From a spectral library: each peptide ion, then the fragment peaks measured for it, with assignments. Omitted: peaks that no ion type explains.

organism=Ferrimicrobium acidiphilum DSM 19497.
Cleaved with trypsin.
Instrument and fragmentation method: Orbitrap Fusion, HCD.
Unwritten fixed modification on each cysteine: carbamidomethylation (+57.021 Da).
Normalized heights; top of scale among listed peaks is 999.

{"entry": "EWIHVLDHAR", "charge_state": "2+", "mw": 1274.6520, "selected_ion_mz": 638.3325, "ions": [[158.0913,83,"y1-NH3"],[175.1188,173,"y1"],[288.1336,174,"a2"],[316.1293,283,"b2"],[383.2159,548,"y3"],[424.2301,661,"y7²⁺"],[480.7738,266,"y8²⁺"],[498.2407,178,"y4"],[548.2614,160,"b4-H2O"],[566.2745,215,"b4"],[611.3270,657,"y5"],[629.3309,670,"precursor-H2O²⁺"],[665.3408,153,"b5"],[710.3948,660,"y6"],[847.4540,999,"y7"],[893.4567,110,"b7"],[960.5421,247,"y8"]]}
Estimated confidence: 0.99

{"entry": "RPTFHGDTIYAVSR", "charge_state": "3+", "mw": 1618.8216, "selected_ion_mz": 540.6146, "ions": [[136.0753,44,"Y immonium"],[157.1080,19,"y1-H2O"],[175.1186,34,"y1"],[207.1125,13,"YA-CO internal"],[235.1078,18,"YA internal"],[245.1246,25,"y2-NH3"],[254.1609,12,"b2"],[262.1510,42,"y2"],[274.1033,16,"GDT internal"],[298.1646,34,"y5²⁺"],[320.1720,151,"b5²⁺"],[344.1930,11,"y3-NH3"],[348.6829,93,"b6²⁺"],[355.2094,13,"b3"],[361.2194,106,"y3"],[397.1915,10,"b7-H2O²⁺"],[397.6867,10,"b7-NH3²⁺"],[406.1966,429,"b7²⁺"],[432.2571,336,"y4"],[447.7154,412,"b8-H2O²⁺"],[456.7207,488,"b8²⁺"],[474.2824,44,"a4"],[491.2563,31,"y9²⁺"],[502.2781,212,"b4"],[504.2586,123,"b9-H2O²⁺"],[513.2627,140,"b9²⁺"],[534.6127,194,"precursor-H2O³⁺"],[559.7834,53,"y10²⁺"],[577.3126,16,"y5-H2O"],[578.2993,14,"y5-NH3"],[594.7946,78,"b10²⁺"],[595.3202,999,"y5"],[611.3423,12,"a5"],[630.3138,49,"b11²⁺"],[639.3376,87,"b5"],[696.3583,14,"b6"],[708.4052,205,"y6"],[732.3682,28,"y13²⁺"],[809.4535,206,"y7"],[894.4248,50,"b8-H2O"],[912.4331,99,"b8"],[924.4803,112,"y8"],[963.4948,14,"y9-H2O"],[981.5011,281,"y9"],[997.5277,23,"a9"],[1025.5164,83,"b9"]]}
Estimated confidence: 0.99

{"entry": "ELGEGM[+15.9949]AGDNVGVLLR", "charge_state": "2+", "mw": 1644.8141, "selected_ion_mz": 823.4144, "ions": [[175.1192,127,"y1"],[187.0713,85,"GE internal"],[215.1388,110,"a2"],[244.0936,129,"GEG internal"],[288.2046,119,"y2"],[401.2876,391,"y3"],[468.2110,192,"b5-H2O"],[557.3793,444,"y5"],[609.3188,131,"y12²⁺"],[615.2453,293,"b6-H2O"],[656.4467,118,"y6"],[670.3509,153,"y14-CH4SO²⁺"],[702.3566,251,"y14²⁺"],[770.4912,225,"y7"],[791.4177,173,"precursor-CH4SO²⁺"],[885.5203,167,"y8"],[942.5373,851,"y9"],[1013.5764,999,"y10"],[1071.4423,215,"b11-H2O"],[1160.6075,133,"y11"],[1217.6342,478,"y12"],[1403.7108,205,"y14"]]}
Estimated confidence: 0.99

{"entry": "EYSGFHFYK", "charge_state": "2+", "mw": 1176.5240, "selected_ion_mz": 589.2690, "ions": [[110.0711,39,"H immonium"],[120.0810,56,"F immonium"],[129.1023,80,"y1-H2O"],[136.0758,110,"Y immonium"],[147.1128,169,"y1"],[265.1185,464,"a2"],[275.1044,126,"b2-H2O"],[310.1791,101,"y2"],[399.7003,75,"y6²⁺"],[443.2169,255,"y7²⁺"],[457.2480,147,"y3"],[580.2670,999,"precursor-H2O²⁺"],[594.3042,177,"y4"],[703.2829,121,"b6-H2O"],[741.3837,118,"y5"],[781.3704,92,"y6-NH3"],[798.3966,290,"y6"],[850.3633,159,"b7-H2O"],[885.4276,737,"y7"],[1013.4131,113,"b8-H2O"]]}
Estimated confidence: 0.99

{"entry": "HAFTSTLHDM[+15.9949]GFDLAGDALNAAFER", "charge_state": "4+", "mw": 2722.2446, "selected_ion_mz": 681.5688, "ions": [[175.1187,127,"y1"],[209.1032,119,"b2"],[244.0922,83,"AGD internal"],[304.1611,34,"y2"],[451.2303,194,"y3"],[522.2683,252,"y4"],[554.2516,95,"b15³⁺"],[573.2590,48,"b16³⁺"],[579.2612,55,"b10²⁺"],[593.3058,370,"y5"],[607.7640,39,"b11²⁺"],[677.3168,36,"precursor-NH3⁴⁺"],[690.3198,103,"y6-NH3"],[707.3487,876,"y6"],[729.8109,60,"b13-H2O²⁺"],[734.6702,107,"b21³⁺"],[738.8167,999,"b13²⁺"],[786.3609,45,"b14-H2O²⁺"],[795.3587,655,"b14²⁺"],[803.4095,70,"y7-NH3"],[820.4353,287,"y7"],[830.8743,249,"b15²⁺"],[859.3924,133,"b16²⁺"],[891.4653,83,"y8"],[916.9011,618,"b17²⁺"],[952.4202,440,"b18²⁺"],[1006.4957,60,"y9"],[1063.5208,143,"y10"]]}
Estimated confidence: 0.99

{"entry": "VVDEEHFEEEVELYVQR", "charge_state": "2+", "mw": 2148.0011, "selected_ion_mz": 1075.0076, "ions": [[565.3110,209,"y4"],[709.3211,268,"b6"],[789.3871,565,"y12²⁺"],[856.3833,264,"b7"],[918.4274,241,"y14²⁺"],[975.9410,182,"y15²⁺"],[976.4370,264,"y15²⁺ M+1"],[1035.5558,229,"y8"],[1066.0135,317,"precursor-H2O²⁺"],[1114.4656,244,"b9"],[1164.5968,327,"y9"],[1275.6128,172,"y10-H2O"],[1293.6359,589,"y10"],[1440.7019,999,"y11"],[1577.7574,309,"y12"],[1706.8181,156,"y13"]]}
Estimated confidence: 0.99